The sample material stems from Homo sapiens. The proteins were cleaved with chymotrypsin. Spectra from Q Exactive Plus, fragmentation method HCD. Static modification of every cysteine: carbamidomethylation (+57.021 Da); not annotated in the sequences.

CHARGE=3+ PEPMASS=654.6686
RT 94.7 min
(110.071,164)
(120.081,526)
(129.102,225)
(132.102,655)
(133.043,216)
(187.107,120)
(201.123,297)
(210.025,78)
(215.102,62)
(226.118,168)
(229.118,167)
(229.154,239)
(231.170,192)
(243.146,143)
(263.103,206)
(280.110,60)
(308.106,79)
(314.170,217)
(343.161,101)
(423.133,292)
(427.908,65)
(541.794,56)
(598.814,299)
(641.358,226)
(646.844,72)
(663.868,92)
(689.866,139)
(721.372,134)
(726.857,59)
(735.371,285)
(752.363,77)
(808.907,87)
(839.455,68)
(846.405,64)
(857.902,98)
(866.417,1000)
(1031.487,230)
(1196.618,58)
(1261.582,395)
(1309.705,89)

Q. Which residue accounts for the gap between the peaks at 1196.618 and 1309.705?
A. Taking the difference yields 113.087, in agreement with leucine or isoleucine (L/I), residue mass 113.084.

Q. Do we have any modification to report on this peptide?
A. None to report.

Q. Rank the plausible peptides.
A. DLNKPVRVCNICFDVL
Probability correct: 99%

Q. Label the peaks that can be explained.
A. b_14++ at 866.417, y_1 at 132.102, imm F at 120.081, b_10++ at 598.814, a_2 at 201.123, internal-CFD at 423.133, b_12++ at 735.371, imm C(cam) at 133.043, internal-FD at 263.103, y_2 at 231.170, b_2 at 229.118, internal-NK at 243.146, internal-DV-CO at 187.107, b_3 at 343.161, b_14-NH3++ at 857.902, b_11 at 1309.705, b_13++ at 808.907, internal-CF at 308.106, b_11-NH3++ at 646.844, internal-DV at 215.102, internal-CF-CO at 280.110, b_12-NH3++ at 726.857, b_10 at 1196.618, b_9++ at 541.794

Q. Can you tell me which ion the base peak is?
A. m/z 866.417: b_14++, the first 14 residues (DLNKPVRVCNICFD), charge 2+.

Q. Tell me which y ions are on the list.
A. y1 and y2.

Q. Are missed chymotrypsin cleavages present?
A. It contains 2, located after L2 and F13.